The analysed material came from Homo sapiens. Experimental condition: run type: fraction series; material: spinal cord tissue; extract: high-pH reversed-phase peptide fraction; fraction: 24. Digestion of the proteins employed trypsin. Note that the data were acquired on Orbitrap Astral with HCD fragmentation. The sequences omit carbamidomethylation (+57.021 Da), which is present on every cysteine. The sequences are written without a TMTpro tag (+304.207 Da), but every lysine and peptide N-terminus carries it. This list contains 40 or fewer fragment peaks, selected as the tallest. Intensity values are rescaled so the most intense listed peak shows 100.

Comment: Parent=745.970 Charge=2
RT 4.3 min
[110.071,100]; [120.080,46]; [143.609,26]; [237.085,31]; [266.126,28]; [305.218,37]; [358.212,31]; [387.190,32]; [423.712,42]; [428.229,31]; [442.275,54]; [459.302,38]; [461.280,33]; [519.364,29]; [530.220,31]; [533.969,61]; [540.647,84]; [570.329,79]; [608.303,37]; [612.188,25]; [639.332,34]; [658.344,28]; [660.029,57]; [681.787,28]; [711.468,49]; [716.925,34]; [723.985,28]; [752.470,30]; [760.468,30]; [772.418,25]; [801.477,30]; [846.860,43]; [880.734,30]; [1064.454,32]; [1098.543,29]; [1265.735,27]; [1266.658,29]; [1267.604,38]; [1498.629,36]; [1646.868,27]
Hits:
1) HQPIFIK (0.70)
Fragment matches:
110.071  imm(H)
120.080  imm(F)
358.212  PIF internal
442.275  b1
570.329  b2
711.468  y3